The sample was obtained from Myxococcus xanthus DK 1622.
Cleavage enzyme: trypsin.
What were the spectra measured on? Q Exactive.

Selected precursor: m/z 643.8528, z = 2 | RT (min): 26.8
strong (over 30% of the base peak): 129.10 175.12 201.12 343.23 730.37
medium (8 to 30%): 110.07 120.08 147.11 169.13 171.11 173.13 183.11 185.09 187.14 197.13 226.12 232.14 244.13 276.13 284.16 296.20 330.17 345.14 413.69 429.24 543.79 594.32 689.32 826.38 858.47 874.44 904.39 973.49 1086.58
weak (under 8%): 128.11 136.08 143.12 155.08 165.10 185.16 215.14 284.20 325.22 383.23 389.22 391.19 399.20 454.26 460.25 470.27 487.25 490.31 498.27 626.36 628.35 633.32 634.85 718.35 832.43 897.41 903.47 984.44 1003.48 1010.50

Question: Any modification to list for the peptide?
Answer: No, there is none to report.

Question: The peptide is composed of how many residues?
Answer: Number of residues: 11.

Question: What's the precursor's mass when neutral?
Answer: Neutral mass: 1285.691 Da; formula: (m/z − 1.00728) × 2.

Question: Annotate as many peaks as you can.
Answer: 175.12 = y1+ +R, 391.19 = y3+ +TD, 633.32 = y5+ +LE, 730.37 = y6+ +P, 858.47 = y7+ +K, 973.49 = y8+ +D, 487.25 = y8++, 1086.58 = y9+ +I, 543.79 = y9++, 594.32 = y10++ +T, 201.12 = b2+ +VT, 429.24 = b4+ +ID, 183.11 = b2-H2O+, 296.20 = b3-H2O+, 173.13 = a2+, 634.85 = p-H2O++, 330.17 = internal TID, 454.26 = internal IDKP

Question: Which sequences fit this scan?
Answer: VTIDKPLETDR - 99%

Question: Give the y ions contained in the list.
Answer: y1, y3, y5, y6, y7, y8, y9 and y10.

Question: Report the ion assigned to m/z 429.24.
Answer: The signal at m/z 429.24 corresponds to b4+, namely the first 4 residues (VTID), charge 1+.

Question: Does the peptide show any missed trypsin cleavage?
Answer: None.